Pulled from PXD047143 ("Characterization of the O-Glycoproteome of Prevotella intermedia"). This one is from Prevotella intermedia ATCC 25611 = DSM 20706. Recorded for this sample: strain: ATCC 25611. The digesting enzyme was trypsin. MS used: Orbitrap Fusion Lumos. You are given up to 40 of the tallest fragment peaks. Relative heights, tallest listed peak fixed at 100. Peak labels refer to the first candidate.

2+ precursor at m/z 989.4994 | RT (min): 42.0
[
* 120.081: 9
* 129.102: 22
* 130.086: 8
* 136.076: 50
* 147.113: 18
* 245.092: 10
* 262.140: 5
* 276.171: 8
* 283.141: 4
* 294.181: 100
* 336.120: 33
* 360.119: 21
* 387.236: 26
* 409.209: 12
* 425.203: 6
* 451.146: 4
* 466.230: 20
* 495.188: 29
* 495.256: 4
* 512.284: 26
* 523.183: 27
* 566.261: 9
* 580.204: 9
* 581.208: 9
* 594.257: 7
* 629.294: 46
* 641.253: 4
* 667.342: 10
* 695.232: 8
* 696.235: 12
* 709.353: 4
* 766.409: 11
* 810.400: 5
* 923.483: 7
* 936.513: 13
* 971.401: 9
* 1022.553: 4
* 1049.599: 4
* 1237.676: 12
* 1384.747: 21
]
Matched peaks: imm F 120.081, y_1-H2O 129.102, y_1-NH3 130.086, imm Y 136.076, y_1 147.113, y_2 262.140, y_3 425.203, b_4 495.188, a_5 566.261, b_5 594.257, y_5 667.342, y_6 766.409, y_8 936.513, y_9 1049.599, y_11 1237.676, y_12 1384.747
First choice: KNTC(triox)VFSTLGIVNKYDK (fairly high, 85%)
PTMs: trioxidation on C4 | Elemental formula: C86H140N22O29S | Backbone bonds with an ion: 10 of 16 | Precursor neutral mass: 1976.984 Da | Order taken from the database: K1-C4, S7-T8, G10-I11, N13-K14